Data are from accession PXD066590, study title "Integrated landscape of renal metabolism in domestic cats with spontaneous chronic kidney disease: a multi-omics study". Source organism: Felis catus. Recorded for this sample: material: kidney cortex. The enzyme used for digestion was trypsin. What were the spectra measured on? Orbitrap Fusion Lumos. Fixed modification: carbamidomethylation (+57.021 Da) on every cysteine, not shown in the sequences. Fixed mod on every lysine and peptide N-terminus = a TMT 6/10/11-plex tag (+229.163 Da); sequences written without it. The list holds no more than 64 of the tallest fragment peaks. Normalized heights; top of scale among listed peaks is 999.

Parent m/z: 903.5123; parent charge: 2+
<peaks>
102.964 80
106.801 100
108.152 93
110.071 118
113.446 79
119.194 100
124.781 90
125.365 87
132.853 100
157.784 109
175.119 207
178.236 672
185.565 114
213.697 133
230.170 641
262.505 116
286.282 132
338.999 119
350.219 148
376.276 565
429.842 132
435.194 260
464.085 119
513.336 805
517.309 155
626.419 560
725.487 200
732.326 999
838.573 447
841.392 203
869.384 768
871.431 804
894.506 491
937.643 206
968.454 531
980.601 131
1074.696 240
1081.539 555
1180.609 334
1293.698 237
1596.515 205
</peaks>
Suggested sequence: EEEDHVLVLHK
Confidence in the match: 0.99
PTMs: only the fixed ones
Formula: C75[13C]8H134N18[15N]2O24
Calculated monoisotopic mass: 1805.0089 Da
Backbone bonds with an ion: 7 of 10
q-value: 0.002
Protein's organism: Felis catus
Neutral mass: 1805.010 Da
Order taken from the database: E1-D4
Ions assigned: 376.276 y1, 513.336 y2, 626.419 y3, 725.487 y4, 838.573 y5, 937.643 y6, 1074.696 y7, 732.326 b4, 869.384 b5, 435.194 b5++, 968.454 b6, 1081.539 b7, 1180.609 b8, 1293.698 b9, 841.392 a5, 894.506 precursor-H2O++, 350.219 internal HVL, 110.071 immonium H, 230.170 cleaved tag